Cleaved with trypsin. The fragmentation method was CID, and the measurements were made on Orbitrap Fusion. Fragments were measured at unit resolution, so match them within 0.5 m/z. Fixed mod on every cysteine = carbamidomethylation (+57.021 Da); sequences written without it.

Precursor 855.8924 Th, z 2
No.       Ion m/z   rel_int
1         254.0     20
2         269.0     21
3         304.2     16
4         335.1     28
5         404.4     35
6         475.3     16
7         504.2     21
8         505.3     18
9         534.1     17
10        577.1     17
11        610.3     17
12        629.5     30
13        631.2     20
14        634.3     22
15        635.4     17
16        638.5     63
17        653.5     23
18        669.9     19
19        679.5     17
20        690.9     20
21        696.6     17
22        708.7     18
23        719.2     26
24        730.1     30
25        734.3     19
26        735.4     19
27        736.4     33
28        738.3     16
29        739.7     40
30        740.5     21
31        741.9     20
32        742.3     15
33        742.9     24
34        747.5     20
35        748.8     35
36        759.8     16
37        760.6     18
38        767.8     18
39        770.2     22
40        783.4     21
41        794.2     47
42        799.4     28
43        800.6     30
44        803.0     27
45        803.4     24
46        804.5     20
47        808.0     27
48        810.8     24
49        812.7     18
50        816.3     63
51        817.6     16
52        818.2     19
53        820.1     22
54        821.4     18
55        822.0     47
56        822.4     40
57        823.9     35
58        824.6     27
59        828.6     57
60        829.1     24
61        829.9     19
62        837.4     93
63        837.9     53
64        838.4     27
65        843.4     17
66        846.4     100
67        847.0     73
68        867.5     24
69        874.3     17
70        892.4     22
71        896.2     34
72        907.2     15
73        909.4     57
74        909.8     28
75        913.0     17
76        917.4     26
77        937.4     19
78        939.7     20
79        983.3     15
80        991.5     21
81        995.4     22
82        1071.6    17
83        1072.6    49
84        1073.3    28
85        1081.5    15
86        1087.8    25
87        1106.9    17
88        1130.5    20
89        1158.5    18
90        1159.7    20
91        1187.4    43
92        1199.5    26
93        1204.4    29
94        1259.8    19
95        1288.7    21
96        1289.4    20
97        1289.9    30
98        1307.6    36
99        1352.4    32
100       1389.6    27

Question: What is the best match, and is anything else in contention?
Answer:
1. YSATTDYDGVAYGLSK 0.99

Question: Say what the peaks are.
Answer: 404.4 -> y(4); 638.5 -> y(6) +AY; 794.2 -> y(8) +GV; 909.4 -> y(9) +D; 1072.6 -> y(10) +Y; 1187.4 -> y(11) +D; 1288.7 -> y(12) +T; 1389.6 -> y(13) +T; 917.4 -> b(8); 1307.6 -> b(12); 304.2 -> b(3)-H2O; 846.4 -> precursor-H2O 2+

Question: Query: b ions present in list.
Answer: b8 and b12.

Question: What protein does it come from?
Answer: Protochlorophyllide reductase (AB1Y20_003779, A0AB34J667), residues 192 to 207.

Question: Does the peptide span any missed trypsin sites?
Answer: It has none.

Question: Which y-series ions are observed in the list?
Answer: y4, y6, y8, y9, y10, y11, y12 and y13.